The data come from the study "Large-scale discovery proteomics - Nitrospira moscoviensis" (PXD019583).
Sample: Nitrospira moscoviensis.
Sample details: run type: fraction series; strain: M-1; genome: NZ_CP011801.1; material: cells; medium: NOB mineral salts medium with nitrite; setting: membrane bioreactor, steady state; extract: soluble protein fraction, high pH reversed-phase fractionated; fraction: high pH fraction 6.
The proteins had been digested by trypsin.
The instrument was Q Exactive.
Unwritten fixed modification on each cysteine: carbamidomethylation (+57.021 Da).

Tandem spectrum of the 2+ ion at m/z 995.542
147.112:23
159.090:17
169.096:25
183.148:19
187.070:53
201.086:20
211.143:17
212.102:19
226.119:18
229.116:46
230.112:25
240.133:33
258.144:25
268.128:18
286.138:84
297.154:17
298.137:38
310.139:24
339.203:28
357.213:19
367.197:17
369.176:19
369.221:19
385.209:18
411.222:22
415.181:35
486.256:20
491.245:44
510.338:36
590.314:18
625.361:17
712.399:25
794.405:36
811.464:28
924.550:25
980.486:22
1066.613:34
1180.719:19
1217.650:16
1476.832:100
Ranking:
1. EGVVEPAELAALVSDHLLK 0.99
Modifications: none | Monoisotopic mass: 1989.0783 Da | Share of listed intensity explained: 59% | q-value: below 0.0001 | Source protein: Putative Thioredoxin (NITMOv2_4333, A0A0K2GIL5) | Precursor neutral mass: 1989.069 Da | Order not shown by the fragments: E1-G2, P6-L9, H16-L18
Matched peaks: y1 (147.112) | int(PA) (169.096) | b2 (187.070) | int(AE) (201.086) | int(VE) (229.116) | a3 (258.144) | b3-18 (268.128) | b3 (286.138) | int(EPA) (298.137) | a4 (357.213) | b4-18 (367.197) | b4 (385.209) | int(PAEL) (411.222) | y4 (510.338) | y5 (625.361) | y6 (712.399) | y7 (811.464) | y8 (924.550) | y10 (1066.613) | y14 (1476.832)